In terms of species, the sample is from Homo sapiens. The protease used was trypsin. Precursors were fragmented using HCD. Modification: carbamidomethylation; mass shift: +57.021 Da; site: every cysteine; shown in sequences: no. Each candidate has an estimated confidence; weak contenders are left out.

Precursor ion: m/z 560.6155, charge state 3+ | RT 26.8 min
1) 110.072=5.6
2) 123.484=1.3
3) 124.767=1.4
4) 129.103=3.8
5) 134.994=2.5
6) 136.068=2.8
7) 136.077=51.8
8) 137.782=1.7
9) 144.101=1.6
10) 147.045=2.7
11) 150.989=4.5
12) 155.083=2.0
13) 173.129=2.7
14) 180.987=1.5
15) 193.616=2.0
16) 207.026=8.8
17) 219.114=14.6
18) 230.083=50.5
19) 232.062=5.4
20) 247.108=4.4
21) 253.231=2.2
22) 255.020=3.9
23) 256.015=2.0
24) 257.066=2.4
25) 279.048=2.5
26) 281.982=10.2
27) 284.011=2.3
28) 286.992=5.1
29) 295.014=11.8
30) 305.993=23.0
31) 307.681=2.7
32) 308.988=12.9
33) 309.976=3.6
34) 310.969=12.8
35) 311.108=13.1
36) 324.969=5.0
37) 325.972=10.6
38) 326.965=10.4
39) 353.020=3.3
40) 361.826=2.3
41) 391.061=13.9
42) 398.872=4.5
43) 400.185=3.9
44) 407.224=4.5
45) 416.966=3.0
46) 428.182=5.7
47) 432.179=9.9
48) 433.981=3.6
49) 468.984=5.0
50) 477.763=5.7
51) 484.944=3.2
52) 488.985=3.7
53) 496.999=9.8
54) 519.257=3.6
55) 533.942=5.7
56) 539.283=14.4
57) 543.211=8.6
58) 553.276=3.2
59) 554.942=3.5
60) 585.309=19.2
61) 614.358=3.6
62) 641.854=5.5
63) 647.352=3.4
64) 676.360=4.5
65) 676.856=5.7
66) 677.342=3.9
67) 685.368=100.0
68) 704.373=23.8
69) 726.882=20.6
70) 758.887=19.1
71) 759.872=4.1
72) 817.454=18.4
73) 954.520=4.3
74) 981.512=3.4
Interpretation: YM[Oxidation]SINTHLGKEQSR (near certain, 99%)
Formula: C70H114N22O24S
Calculated mass: 1678.8097 Da
Share of listed intensity explained: 49%
Residues the ladder does not order: N5-T6, E11-R14
Annotation: 685.368 y12²⁺, 136.077 immonium Y, 704.373 y6, 726.882 y13-CH4SO²⁺, 585.309 y10²⁺, 758.887 y13²⁺, 817.454 y7, 539.283 prec-CH4SO³⁺, 311.108 b2, 676.856 y12-NH3²⁺, 477.763 y8²⁺, 110.072 immonium H, 641.854 y11²⁺, 676.360 y12-H2O²⁺, 247.108 b2-CH4SO, 954.520 y8, 519.257 y4, 554.942 prec-NH3³⁺, 647.352 y5